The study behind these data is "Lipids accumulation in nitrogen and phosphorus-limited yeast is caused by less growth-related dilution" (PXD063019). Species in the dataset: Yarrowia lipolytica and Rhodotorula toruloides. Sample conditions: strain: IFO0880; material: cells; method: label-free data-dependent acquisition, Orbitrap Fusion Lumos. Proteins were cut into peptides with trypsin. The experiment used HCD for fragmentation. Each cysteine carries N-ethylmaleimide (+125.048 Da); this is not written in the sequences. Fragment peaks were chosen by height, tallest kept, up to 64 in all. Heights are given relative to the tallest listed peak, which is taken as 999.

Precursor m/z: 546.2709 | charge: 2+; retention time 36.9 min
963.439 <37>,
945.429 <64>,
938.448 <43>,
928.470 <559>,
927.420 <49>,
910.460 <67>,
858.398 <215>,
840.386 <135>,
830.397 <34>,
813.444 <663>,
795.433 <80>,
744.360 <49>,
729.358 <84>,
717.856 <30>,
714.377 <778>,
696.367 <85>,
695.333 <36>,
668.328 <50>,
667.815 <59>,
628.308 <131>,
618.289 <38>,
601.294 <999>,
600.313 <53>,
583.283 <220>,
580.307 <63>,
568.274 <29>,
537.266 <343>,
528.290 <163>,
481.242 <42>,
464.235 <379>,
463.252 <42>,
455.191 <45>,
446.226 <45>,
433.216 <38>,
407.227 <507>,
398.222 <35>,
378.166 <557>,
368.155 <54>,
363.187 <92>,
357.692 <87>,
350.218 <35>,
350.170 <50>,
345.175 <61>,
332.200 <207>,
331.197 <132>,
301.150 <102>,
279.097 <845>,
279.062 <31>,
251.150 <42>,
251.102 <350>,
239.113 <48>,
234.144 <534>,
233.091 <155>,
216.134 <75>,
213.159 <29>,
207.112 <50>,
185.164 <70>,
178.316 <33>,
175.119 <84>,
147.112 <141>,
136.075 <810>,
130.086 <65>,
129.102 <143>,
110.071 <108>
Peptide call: YDVIHTESK
Estimated probability: 99%
Mods: none
Molecular formula: C48H74N12O17
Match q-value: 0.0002
Precursor neutral mass: 1090.527 Da
Cleavage: one end was not made by the enzyme
Order not shown by the fragments: none
Peak annotations:
- y1, 147.112
- y2, 234.144
- y3, 363.187
- y4, 464.235
- y5, 601.294
- y5(2+), 301.150
- y6, 714.377
- y6(2+), 357.692
- y7, 813.444
- y7(2+), 407.227
- y8, 928.470
- b2, 279.097
- b3, 378.166
- b5, 628.308
- b6, 729.358
- b7, 858.398
- b8, 945.429
- y1-H2O, 129.102
- y1-NH3, 130.086
- y2-H2O, 216.134
- y3-H2O, 345.175
- y4-H2O, 446.226
- y5-H2O, 583.283
- y6-H2O, 696.367
- y7-H2O, 795.433
- y7-H2O(2+), 398.222
- y8-H2O, 910.460
- b7-H2O, 840.386
- b8-H2O, 927.420
- a2, 251.102
- a3, 350.170
- a5, 600.313
- a7, 830.397
- precursor-H2O(2+), 537.266
- VI-CO internal, 185.164
- VI internal, 213.159
- HT internal, 239.113
- IH internal, 251.150
- VIH internal, 350.218
- HTE internal, 368.155
- HTES internal, 455.191
- IHTE internal, 481.242
- imm. H, 110.071
- imm. Y, 136.075